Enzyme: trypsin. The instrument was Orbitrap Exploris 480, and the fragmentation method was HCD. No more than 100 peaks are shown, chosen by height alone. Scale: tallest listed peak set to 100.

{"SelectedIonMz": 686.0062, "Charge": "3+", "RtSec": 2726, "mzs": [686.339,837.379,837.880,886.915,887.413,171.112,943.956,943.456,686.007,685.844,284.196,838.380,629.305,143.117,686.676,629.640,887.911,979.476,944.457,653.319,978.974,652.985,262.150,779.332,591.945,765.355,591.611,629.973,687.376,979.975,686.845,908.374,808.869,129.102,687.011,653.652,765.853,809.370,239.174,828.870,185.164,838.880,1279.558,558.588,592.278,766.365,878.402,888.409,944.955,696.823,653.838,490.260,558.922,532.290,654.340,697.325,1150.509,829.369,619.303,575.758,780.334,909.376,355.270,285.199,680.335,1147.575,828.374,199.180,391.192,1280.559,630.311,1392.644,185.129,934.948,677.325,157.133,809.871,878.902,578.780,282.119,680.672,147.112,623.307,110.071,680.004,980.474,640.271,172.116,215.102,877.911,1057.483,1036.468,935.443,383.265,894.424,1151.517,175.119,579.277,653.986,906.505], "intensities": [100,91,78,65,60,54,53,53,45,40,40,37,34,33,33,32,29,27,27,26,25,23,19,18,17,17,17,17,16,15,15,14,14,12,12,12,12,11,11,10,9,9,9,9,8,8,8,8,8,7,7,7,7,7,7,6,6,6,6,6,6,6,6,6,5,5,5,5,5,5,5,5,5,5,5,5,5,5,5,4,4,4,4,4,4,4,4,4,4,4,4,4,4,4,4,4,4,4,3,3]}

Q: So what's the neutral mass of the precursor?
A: Result 2054.997 Da; calc: (m/z − 1.00728) × 3.

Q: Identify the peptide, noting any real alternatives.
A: VALVGSHLENKEC[+57.0215]EVESR (prob. 99%)

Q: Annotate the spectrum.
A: 110.071 imm. H | 143.117 a2 | 157.133 internal AL-CO | 171.112 b2 | 172.116 b2 iso1 | 175.119 y1 | 185.129 internal AL | 262.150 y2 | 282.119 internal GSH | 284.196 b3 | 285.199 b3 iso1 | 355.270 a4 | 383.265 b4 | 391.192 y3 | 490.260 y4 | 575.758 y9²⁺ | 591.611 y15³⁺ | 591.945 y15³⁺ iso1 | 592.278 y15³⁺ iso2 | 619.303 y5 | 629.305 y16³⁺ | 629.640 y16³⁺ iso1 | 629.973 y16³⁺ iso2 | 630.311 y16³⁺ iso3 | 652.985 y17³⁺ | 653.319 y17³⁺ iso1 | 653.652 y17³⁺ iso2 | 653.986 y17³⁺ iso3 | 680.004 prec-H2O³⁺ | 680.335 prec-H2O³⁺ iso1 | 680.672 prec-H2O³⁺ iso2 | 686.007 prec³⁺ | 686.339 prec³⁺ iso1 | 686.676 prec³⁺ iso2 | 687.011 prec³⁺ iso3 | 696.823 y11²⁺ | 697.325 y11²⁺ iso1 | 765.355 y12²⁺ | 765.853 y12²⁺ iso1 | 779.332 y6 | 780.334 y6 iso1 | 808.869 y13²⁺ | 809.370 y13²⁺ iso1 | 809.871 y13²⁺ iso2 | 828.374 y14-H2O²⁺ | 828.870 y14-NH3²⁺ | 829.369 y14-NH3²⁺ iso1 | 837.379 y14²⁺ | 837.880 y14²⁺ iso1 | 838.380 y14²⁺ iso2 | 838.880 y14²⁺ iso3 | 877.911 y15-H2O²⁺ | 878.402 y15-NH3²⁺ | 878.902 y15-NH3²⁺ iso1 | 886.915 y15²⁺ | 887.413 y15²⁺ iso1 | 887.911 y15²⁺ iso2 | 888.409 y15²⁺ iso3 | 906.505 b9 | 908.374 y7 | 909.376 y7 iso1 | 934.948 y16-NH3²⁺ | 935.443 y16-NH3²⁺ iso1 | 943.456 y16²⁺ | 943.956 y16²⁺ iso1 | 944.457 y16²⁺ iso2 | 944.955 y16²⁺ iso3 | 978.974 y17²⁺ | 979.476 y17²⁺ iso1 | 979.975 y17²⁺ iso2 | 980.474 y17²⁺ iso3 | 1036.468 y8 | 1150.509 y9 | 1151.517 y9 iso1 | 1279.558 y10 | 1280.559 y10 iso1 | 1392.644 y11